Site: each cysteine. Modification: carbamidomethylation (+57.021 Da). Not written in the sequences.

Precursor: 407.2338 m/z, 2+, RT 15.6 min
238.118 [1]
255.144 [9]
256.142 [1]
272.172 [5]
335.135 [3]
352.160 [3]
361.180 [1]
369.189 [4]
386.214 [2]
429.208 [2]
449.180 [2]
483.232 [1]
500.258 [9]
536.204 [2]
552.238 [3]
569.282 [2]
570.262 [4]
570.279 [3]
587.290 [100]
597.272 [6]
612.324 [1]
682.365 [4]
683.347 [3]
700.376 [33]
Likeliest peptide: LLSNNPR
Chance of being right: 99%
Runners-up: n/a
Chemical formula: C34H60N12O11 | Calculated monoisotopic mass: 812.4505 Da | Mass error: +3.2 ppm | Explained intensity: 87% | Bonds covered: 5 of 6 | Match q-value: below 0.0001 | From protein: Multifunctional fusion protein (ribA, A0A0H3C6U2) | Organism: Caulobacter vibrioides | Measured neutral mass: 812.453 Da | Order not fixed by the main ion series: P6-R7
Labelled peaks: y2-NH3 at 255.14, y2 at 272.17, y3-NH3 at 369.19, y3 at 386.21, int LSNN at 429.21, y4-NH3 at 483.23, y4 at 500.26, y5-H2O at 569.28, y5-NH3 at 570.26, y5 at 587.29, y6-H2O at 682.37, y6-NH3 at 683.35, y6 at 700.38

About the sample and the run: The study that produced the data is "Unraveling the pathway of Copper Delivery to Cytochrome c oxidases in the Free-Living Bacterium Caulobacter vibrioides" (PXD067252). Organism: Caulobacter vibrioides NA1000. Sample conditions: strain: NA1000; material: whole cells. Digested with trypsin. Data were collected on timsTOF Pro.